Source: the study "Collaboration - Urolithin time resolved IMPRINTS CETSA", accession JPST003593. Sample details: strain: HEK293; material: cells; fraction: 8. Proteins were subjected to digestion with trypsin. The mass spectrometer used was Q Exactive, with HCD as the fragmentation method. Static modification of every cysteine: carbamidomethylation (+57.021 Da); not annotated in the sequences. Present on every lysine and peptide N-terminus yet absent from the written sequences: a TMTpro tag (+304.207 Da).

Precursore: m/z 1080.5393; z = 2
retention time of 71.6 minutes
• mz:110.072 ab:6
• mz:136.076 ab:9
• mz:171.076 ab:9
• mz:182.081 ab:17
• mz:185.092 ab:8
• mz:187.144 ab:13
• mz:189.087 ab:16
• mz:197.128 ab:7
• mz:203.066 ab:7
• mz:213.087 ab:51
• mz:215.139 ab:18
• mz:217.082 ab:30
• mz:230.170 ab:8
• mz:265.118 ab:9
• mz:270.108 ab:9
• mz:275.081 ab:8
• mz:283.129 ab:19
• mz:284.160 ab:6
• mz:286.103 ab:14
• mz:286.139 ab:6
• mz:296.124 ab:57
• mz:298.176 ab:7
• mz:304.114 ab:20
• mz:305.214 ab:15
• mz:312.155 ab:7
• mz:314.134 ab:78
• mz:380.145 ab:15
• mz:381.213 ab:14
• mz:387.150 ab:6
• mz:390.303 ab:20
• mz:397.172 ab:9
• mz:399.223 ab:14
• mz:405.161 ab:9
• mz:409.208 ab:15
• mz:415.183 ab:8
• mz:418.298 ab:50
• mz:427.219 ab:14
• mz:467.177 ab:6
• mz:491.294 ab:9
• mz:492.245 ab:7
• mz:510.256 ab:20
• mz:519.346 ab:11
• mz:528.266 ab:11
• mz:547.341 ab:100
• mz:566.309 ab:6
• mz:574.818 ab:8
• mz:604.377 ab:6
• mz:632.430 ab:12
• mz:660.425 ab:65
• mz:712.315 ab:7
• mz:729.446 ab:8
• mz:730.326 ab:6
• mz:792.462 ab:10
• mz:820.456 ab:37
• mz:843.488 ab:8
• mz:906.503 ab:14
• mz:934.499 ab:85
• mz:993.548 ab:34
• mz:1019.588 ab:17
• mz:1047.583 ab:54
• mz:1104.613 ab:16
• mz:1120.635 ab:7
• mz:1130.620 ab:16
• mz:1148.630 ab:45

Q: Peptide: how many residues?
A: Length: 16 residues.

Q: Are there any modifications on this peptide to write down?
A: None to report.

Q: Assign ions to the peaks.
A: 547.34 (b2+); 934.50 (b5+); 314.13 (int(TPD)); 660.43 (b3+); 296.12 (int(TPD-H2O)); 1047.58 (b6+); 213.09 (int(PD)); 418.30 (b1+); 1148.63 (b7+); 820.46 (b4+); 217.08 (int(DT)); 390.30 (a1+); 304.11 (int(TSD)); 283.13 (y2+); 215.14 (int(LT)); 182.08 (y1+); 1019.59 (a6+); 1130.62 (b7-H2O+); 189.09 (int(TS)); 305.21 (whole tag); 380.15 (y3-H2O+); 286.10 (int(TSD-H2O)); 427.22 (int(LTPD)); 906.50 (a5+); 187.14 (int(LT-CO)); 632.43 (a3+); 528.27 (int(PDTLT)); 519.35 (a2+); 792.46 (a4+); 265.12 (y2-H2O+); 405.16 (int(TSDT)); 171.08 (int(TS-H2O)); 136.08 (immonium Y); 185.09 (int(PD-CO)); 275.08 (int(CN)); 415.18 (int(TPDT)); 1120.64 (a7+); 197.13 (int(LT-H2O)); 203.07 (int(SD)); 467.18 (y4-H2O+)

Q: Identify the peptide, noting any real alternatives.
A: LEICNLTPDTLTSDTY
Match probability: 99%

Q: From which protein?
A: Calpain-2 catalytic subunit (CAPN2, P17655), residues 338 to 353.

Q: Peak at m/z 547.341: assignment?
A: m/z 547.341, ion b2+, the first 2 residues (LE), charge 1+.